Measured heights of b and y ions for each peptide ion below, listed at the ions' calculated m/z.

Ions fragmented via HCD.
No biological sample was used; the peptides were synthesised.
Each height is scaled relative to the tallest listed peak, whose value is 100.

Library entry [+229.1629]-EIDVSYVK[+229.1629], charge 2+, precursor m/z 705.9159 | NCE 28
359.213 Th / 45 "b1+"
376.276 Th / 60 "y1+"
472.297 Th / 27 "b2+"
475.344 Th / 14 "y2+"
587.324 Th / 100 "b3+"
638.407 Th / 20 "y3+"
686.392 Th / 27 "b4+"
725.440 Th / 38 "y4+"
773.424 Th / 15 "b5+"
824.508 Th / 62 "y5+"
936.488 Th / 8 "b6+"
939.535 Th / 24 "y6+"
1035.556 Th / 17 "b7+"
1052.619 Th / 20 "y7+"

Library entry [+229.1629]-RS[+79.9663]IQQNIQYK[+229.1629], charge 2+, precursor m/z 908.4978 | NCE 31
376.276 Th / 100 "y1+"
386.271 Th / 70 "b1+"
539.339 Th / 84 "y2+"
667.398 Th / 63 "y3+"
780.482 Th / 26 "y4+"
794.412 Th / 11 "b4+"
894.525 Th / 18 "y5+"
1022.583 Th / 21 "y6+"
1150.642 Th / 25 "y7+"
1263.726 Th / 27 "y8+"

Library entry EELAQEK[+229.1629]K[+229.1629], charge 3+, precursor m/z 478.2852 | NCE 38
259.092 Th / 23 "b2+"
367.270 Th / 32 "y2++"
372.177 Th / 4 "b3+"
376.276 Th / 25 "y1+"
431.792 Th / 64 "y3++"
495.821 Th / 91 "y4++"
531.340 Th / 100 "y5++"
587.882 Th / 48 "y6++"